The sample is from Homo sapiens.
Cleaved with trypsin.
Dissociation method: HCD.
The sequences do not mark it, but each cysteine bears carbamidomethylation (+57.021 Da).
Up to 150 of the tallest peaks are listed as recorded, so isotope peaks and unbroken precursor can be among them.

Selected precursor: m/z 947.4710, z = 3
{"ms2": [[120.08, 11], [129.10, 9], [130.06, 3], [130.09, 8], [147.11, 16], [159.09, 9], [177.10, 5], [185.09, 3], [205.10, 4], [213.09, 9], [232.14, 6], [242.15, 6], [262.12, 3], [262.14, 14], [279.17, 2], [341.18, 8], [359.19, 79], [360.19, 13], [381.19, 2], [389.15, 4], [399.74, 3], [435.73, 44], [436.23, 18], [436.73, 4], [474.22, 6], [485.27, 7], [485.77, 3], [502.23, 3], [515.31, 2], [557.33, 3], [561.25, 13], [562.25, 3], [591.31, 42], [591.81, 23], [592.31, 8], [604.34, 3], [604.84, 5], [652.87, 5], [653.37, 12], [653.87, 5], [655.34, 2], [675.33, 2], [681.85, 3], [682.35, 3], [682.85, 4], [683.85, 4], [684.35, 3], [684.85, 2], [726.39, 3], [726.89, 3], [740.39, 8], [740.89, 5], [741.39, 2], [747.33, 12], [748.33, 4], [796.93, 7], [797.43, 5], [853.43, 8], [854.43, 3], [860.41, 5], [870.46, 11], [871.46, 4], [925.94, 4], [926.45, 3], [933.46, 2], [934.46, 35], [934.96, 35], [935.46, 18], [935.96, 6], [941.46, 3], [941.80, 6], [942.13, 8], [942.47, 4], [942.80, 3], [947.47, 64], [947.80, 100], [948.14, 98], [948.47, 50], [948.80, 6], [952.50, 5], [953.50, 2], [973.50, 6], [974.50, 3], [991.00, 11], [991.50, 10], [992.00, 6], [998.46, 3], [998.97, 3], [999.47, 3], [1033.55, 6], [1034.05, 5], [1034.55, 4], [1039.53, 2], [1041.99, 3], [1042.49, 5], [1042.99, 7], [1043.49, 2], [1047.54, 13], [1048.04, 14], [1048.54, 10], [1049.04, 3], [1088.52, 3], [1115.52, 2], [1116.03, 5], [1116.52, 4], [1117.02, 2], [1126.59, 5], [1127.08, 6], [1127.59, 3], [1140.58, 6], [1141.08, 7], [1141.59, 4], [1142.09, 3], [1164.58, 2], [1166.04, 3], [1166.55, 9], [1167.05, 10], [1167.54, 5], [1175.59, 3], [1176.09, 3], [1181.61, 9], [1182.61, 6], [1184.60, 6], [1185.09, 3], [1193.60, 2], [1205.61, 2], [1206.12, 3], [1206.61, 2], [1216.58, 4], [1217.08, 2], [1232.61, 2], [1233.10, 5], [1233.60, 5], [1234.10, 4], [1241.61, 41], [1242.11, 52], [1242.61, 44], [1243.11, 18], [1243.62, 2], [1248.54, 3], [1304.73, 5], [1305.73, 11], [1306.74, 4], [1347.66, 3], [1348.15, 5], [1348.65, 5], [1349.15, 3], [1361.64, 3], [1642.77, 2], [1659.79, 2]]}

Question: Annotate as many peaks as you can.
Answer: y1 +K = 147.11, y2 +D = 262.14, y3 +P = 359.19, y4 +D = 474.22, y5 +S = 561.25, y6 +W = 747.33, y7 +L = 860.41, y8 +L = 973.50, y9 +D = 1088.52, y10 +C = 1248.54, y11 +L = 1361.64, y14 +QGL = 1659.79, b4 = 557.33, b4++ = 279.17, b7 +PTD = 870.46, b7++ = 435.73, b8++ +V = 485.27, b10 +PD = 1181.61, b10++ = 591.31, b11++ +Q = 655.34, b13++ +GL = 740.39, b14++ +L = 796.93, b16++ +CD = 934.46, b17++ +L = 991.00, b18++ +L = 1047.54, b19++ +W = 1140.58, b21++ +SD = 1241.61, b23++ +PD = 1347.66, y1-H2O = 129.10, y1-NH3 = 130.09, y3-H2O = 341.18, y14-NH3 = 1642.77, b7-NH3 = 853.43, b8-NH3 = 952.50, b10-NH3 = 1164.58, b12-NH3++ = 675.33, b16-NH3++ = 925.94, b20-NH3++ = 1175.59, b21-H2O++ = 1232.61, b21-NH3++ = 1233.10, precursor-H2O+++ = 941.46, precursor+++ = 947.47, internal PD-CO = 185.09, internal PD = 213.09, internal LCD = 389.15, internal LLCD = 502.23, imm(W) = 159.09, y3 isotope = 360.19, b7++ isotope = 436.23, b7++ 2nd isotope = 436.73, b8++ isotope = 485.77, y5 isotope = 562.25, b10++ isotope = 591.81, b10++ 2nd isotope = 592.31, b13++ isotope = 740.89, b13++ 2nd isotope = 741.39, y6 isotope = 748.33, b14++ isotope = 797.43, b7-NH3 isotope = 854.43, b7 isotope = 871.46, b16-NH3++ isotope = 926.45, b16++ isotope = 934.96, b16++ 2nd isotope = 935.46, b16++ 3rd isotope = 935.96, precursor-H2O+++ isotope = 941.80, precursor-H2O+++ 2nd isotope = 942.13, precursor-H2O+++ 3rd isotope = 942.47, precursor+++ isotope = 947.80, precursor+++ 2nd isotope = 948.14, precursor+++ 3rd isotope = 948.47, b8-NH3 isotope = 953.50, y8 isotope = 974.50, b17++ isotope = 991.50, b17++ 2nd isotope = 992.00, b18++ isotope = 1048.04, b18++ 2nd isotope = 1048.54, b18++ 3rd isotope = 1049.04, b19++ isotope = 1141.08, b19++ 2nd isotope = 1141.59, b19++ 3rd isotope = 1142.09, b20-NH3++ isotope = 1176.09, b10 isotope = 1182.61, b21-NH3++ isotope = 1233.60, b21-NH3++ 2nd isotope = 1234.10, b21++ isotope = 1242.11, b21++ 2nd isotope = 1242.61, b21++ 3rd isotope = 1243.11

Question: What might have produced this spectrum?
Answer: {"RIMRPTDVPDQGLLCDLLWSDPDK": "almost certain"}

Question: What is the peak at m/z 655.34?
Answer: m/z 655.34 is assigned as b11++, that is, the first 11 residues (RIMRPTDVPDQ), charge 2+.

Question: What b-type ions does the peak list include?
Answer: b4, b7, b8, b10, b11, b13, b14, b16, b17, b18, b19, b21 and b23.

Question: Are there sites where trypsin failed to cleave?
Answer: 1: after R1.

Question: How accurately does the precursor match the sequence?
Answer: The m/z should be 947.4738 in theory, so the error is -3.0 ppm.